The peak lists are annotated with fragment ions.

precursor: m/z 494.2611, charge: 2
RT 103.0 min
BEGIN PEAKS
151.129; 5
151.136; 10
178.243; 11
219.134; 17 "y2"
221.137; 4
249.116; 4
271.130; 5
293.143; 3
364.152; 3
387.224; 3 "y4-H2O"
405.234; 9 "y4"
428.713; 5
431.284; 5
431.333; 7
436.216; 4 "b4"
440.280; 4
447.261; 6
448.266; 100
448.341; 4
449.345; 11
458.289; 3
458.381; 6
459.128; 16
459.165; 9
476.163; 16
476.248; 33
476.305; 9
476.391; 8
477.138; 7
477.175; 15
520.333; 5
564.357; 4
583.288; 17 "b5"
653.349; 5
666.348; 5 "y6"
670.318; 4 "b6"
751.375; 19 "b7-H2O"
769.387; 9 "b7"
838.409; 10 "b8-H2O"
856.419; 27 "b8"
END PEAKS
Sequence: (-17.03)-QPINFSVSL - 99%
PTMs: cyclisation to pyroglutamate on the N-terminus
Formula: C46H70N10O14
Calculated monoisotopic mass: 986.5073 Da
Precursor error: +0.4 ppm
Backbone bonds with an ion: 6 of 8
Protein's organism: Homo sapiens
Neutral mass: 986.508 Da

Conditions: The sample derives from Homo sapiens. Sample conditions: material: CD34-enriched hematopoietic progenitor cells from mobilized blood; clinical group: benign (no hematological malignancy); extract: HLA class I peptides (W6/32 immunoaffinity); method: nano-LC-MS/MS, Orbitrap Fusion Lumos, CID, positive. Protease treatment was omitted before the peptides were measured. Fragmentation was carried out by CID.